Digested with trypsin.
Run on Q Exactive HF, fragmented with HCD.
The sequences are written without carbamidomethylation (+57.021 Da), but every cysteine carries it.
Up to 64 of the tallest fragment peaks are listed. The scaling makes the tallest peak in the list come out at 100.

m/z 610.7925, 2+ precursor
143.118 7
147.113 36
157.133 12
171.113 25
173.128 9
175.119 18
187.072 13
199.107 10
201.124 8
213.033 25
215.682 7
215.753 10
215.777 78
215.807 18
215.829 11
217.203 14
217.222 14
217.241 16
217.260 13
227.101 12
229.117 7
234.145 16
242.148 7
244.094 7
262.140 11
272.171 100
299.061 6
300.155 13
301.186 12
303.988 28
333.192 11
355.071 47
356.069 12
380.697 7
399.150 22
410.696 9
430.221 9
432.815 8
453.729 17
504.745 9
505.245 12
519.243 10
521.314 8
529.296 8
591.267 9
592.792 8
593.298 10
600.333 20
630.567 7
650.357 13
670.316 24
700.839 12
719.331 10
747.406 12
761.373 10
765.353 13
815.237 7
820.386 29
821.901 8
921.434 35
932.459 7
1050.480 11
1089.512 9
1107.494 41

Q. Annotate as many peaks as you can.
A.
- 147.113: y1 +K
- 333.192: y2 +W
- 719.331: y5 +QEE
- 820.386: y6 +T
- 410.696: y6 2+
- 921.434: y7 +T
- 1050.480: y8 +E
- 1107.494: y9 +G
- 171.113: b2 +LG
- 300.155: b3 +E
- 143.118: a2

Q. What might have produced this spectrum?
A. LGETTQEEWK, 99%